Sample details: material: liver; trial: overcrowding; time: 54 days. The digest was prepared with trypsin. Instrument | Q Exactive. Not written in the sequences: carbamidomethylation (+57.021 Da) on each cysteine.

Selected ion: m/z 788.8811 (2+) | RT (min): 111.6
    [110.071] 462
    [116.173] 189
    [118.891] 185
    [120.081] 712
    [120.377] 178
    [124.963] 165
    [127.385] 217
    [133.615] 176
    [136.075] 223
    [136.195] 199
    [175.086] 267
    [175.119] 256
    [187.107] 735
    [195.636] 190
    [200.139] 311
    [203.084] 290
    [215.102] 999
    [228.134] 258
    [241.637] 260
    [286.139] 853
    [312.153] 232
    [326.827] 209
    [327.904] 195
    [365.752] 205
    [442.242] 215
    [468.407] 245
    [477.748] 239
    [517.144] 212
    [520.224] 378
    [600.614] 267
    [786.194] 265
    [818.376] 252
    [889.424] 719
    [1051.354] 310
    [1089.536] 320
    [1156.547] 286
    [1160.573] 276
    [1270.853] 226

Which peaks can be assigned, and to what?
{"y4": 520.22, "y8": 889.42, "y10 +SL": 1089.54, "y11 +A": 1160.57, "b2 +DV": 215.10, "b3 +A": 286.14, "a2": 187.11}

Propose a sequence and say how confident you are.
DVAMASLAQAVEDEK, probability 0.99